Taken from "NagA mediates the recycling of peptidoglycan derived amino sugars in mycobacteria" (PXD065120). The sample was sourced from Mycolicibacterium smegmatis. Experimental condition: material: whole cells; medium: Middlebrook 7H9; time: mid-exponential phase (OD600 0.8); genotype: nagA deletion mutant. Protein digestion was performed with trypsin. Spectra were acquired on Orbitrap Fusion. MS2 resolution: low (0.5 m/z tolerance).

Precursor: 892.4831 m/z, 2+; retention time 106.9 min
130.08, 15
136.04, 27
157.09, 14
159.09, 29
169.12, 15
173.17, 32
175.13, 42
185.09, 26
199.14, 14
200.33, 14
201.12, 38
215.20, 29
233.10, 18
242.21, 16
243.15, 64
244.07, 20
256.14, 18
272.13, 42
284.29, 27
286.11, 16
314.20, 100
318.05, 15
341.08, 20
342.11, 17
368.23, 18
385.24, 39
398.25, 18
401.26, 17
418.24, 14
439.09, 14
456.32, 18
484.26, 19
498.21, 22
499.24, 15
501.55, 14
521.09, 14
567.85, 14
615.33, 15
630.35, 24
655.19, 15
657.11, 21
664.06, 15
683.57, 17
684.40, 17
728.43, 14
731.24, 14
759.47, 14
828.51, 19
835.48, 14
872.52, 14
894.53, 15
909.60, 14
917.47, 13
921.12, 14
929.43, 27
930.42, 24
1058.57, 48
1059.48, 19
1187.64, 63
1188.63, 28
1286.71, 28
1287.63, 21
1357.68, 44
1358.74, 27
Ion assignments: 175.13 y1 +R; 418.24 y3 +GW; 630.35 y5 +VL; 759.47 y6 +E; 872.52 y7 +L; 929.43 y8 +G; 1058.57 y9 +E; 1187.64 y10 +E; 1286.71 y11 +V; 1357.68 y12 +A; 243.15 b2 +IE; 314.20 b3 +A; 498.21 b5 +IA; 157.09 y1-H2O; 894.53 b9-H2O; 215.20 a2; 286.11 a3; 159.09 immonium W; 1059.48 y9 isotope; 1188.63 y10 isotope; 1287.63 y11 isotope; 1358.74 y12 isotope
Candidate: IEAIAVEEGLEVLGWR - 99%
Chemical formula: C81H130N20O25
Mass error: +0.0 ppm
Share of listed intensity explained: 47%
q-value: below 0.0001
Organism: Mycolicibacterium smegmatis
Measured neutral mass: 1782.952 Da